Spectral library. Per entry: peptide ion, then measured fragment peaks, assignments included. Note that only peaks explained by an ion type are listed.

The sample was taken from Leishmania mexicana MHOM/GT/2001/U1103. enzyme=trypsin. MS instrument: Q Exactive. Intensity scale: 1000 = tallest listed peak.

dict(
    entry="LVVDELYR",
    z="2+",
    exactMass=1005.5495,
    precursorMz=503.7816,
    mz=[72.082, 84.045, 86.097, 88.040, 102.055, 136.076, 158.093, 175.119, 185.165, 213.160, 215.102, 245.077, 321.155, 344.146, 580.307, 695.335, 794.403, 893.471],
    intensity=[519, 59, 1000, 36, 40, 134, 25, 220, 553, 161, 23, 19, 36, 24, 195, 178, 341, 37],
    assignment=["V immonium", "E-H2O immonium", "L/I immonium", "D immonium", "E immonium", "Y immonium", "y1-NH3", "y1", "a2", "b2", "VD internal", "DE internal", "y2-NH3", "VDE internal", "y4", "y5", "y6", "y7"]
)
Chance of being right: 99%

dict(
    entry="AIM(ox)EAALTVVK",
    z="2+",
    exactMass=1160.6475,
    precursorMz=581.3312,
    mz=[84.045, 84.081, 86.097, 129.102, 130.087, 147.113, 157.134, 185.129, 246.181, 249.089, 259.075, 268.165, 277.085, 332.165, 345.250, 348.122, 419.161, 446.297, 468.245, 532.243, 559.380, 630.419, 701.455, 830.499, 913.539, 977.532],
    intensity=[26, 108, 1000, 170, 102, 226, 932, 323, 189, 75, 28, 42, 145, 54, 43, 102, 47, 157, 69, 24, 67, 151, 173, 163, 124, 88],
    assignment=["E-H2O immonium", "K-NH3 immonium", "L/I immonium", "y1-H2O", "y1-NH3", "y1", "a2", "b2", "y2", "M(ox)E-CO internal", "M(ox)E-H2O internal", "b3-CH4SO", "M(ox)E internal", "b3", "y3", "M(ox)EA internal", "M(ox)EAA internal", "y4", "b5-CH4SO", "b5", "y5", "y6", "y7", "y8", "y9-CH4SO", "y9"]
)
Chance of being right: 99%